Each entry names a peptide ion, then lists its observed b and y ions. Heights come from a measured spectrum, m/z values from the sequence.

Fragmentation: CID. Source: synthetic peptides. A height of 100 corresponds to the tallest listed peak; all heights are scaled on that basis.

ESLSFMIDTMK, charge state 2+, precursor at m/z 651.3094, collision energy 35
217.082 3 b2
278.153 3 y2
330.166 2 b3
379.201 12 y3
417.198 4 b4
486.730 4 y8²⁺
494.228 68 y4
543.272 9 y9²⁺
564.266 3 b5
586.788 13 y10²⁺
607.312 56 y5
695.307 4 b6
738.352 100 y6
808.391 4 b7
885.421 55 y7
923.418 4 b8
972.453 33 y8
1024.466 1 b9
1085.537 9 y9
1155.506 3 b10
1172.569 4 y10

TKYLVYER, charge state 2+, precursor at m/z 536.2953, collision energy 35
175.119 2 y1
230.150 21 b2
304.162 2 y2
393.213 15 b3
467.225 16 y3
485.771 6 y7²⁺
506.297 11 b4
566.293 20 y4
605.366 11 b5
679.377 35 y5
768.429 2 b6
842.441 100 y6
897.472 5 b7

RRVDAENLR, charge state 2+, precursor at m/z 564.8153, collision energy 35
175.119 10 y1
402.246 30 y3
477.759 20 b8²⁺
486.765 100 y8²⁺
527.305 60 b4
602.326 50 y5
727.385 10 b6
816.421 10 y7
954.512 10 b8
972.522 30 y8

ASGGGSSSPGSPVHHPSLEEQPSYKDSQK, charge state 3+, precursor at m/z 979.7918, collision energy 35
362.203 4 y3
476.740 1 y8²⁺
477.230 3 y4
504.205 1 b7
540.770 12 y9²⁺
583.265 1 b14²⁺
591.237 3 b8
605.325 3 y5
651.795 1 b15²⁺
669.812 2 y11²⁺
700.321 2 b16²⁺
726.354 3 y12²⁺
743.837 2 b17²⁺
745.311 2 b10
768.389 6 y6
769.870 4 y13²⁺
800.379 5 b18²⁺
818.397 23 y14²⁺
832.343 5 b11
855.421 4 y7
864.900 4 b19²⁺
886.926 12 y15²⁺
929.396 11 b12
952.473 23 y8
955.456 15 y16²⁺
993.451 8 b21²⁺
1004.990 2 y17²⁺
1028.464 2 b13
1053.516 27 y18²⁺
1080.532 3 y9
1085.493 1 b23²⁺
1097.032 6 y19²⁺
1125.543 11 y20²⁺
1165.523 23 b14
1167.025 4 b24²⁺
1174.069 100 y21²⁺
1209.575 11 y10
1217.585 21 y22²⁺
1261.101 16 y23²⁺
1288.586 15 b26²⁺
1302.582 11 b15
1304.617 9 y24²⁺
1332.102 2 b27²⁺
1333.128 3 y25²⁺
1338.617 6 y11
1361.639 2 y26²⁺
1390.150 2 y27²⁺
1396.131 4 b28²⁺
1451.701 1 y12
1538.733 3 y13
1635.786 7 y14
1772.845 1 y15

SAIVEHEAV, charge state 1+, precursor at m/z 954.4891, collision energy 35
455.225 13 y4
500.271 2 b5
584.267 9 y5
637.330 24 b6
683.336 9 y6
766.373 100 b7
796.420 4 y7
837.410 91 b8

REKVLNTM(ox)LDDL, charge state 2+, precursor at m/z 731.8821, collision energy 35
286.151 4 b2
362.156 2 y3
414.246 8 b3
475.240 4 y4
494.766 10 b8²⁺
513.314 20 b4
551.308 8 b9²⁺
608.821 71 b10²⁺
622.275 8 y5
626.398 31 b5
666.335 100 b11²⁺
723.323 16 y6
740.441 18 b6
837.366 6 y7
841.489 12 b7
950.450 8 y8
988.524 12 b8
1049.518 2 y9
1101.609 2 b9